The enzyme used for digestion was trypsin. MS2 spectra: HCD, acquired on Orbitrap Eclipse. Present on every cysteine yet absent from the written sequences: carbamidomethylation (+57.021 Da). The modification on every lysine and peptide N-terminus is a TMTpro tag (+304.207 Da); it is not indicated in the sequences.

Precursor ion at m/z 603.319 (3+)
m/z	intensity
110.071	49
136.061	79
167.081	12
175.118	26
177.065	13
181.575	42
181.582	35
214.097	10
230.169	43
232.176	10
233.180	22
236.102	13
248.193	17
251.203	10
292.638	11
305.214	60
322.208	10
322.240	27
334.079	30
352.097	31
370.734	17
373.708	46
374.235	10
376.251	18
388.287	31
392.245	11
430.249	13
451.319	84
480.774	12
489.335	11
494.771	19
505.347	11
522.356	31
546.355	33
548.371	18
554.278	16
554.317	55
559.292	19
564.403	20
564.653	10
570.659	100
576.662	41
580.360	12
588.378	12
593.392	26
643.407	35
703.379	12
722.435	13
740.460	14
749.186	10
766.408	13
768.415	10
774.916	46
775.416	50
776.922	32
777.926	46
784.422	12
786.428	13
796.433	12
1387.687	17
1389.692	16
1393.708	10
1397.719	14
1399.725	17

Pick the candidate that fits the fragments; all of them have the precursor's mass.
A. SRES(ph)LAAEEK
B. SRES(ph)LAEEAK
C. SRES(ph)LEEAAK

Option C. Totals of matched b and y ions: 3 for A, 3 for B and 5 for C.

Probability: 0.98
Fragment assignments:
451.319 → y_1
522.356 → y_2
593.392 → y_3
722.435 → y_4
392.245 → b_1
373.708 → b_4-H3PO4 2+
430.249 → b_5-H3PO4 2+
494.771 → b_6-H3PO4 2+
559.292 → b_7-H3PO4 2+
570.659 → p-H3PO4 3+
305.214 → tag ion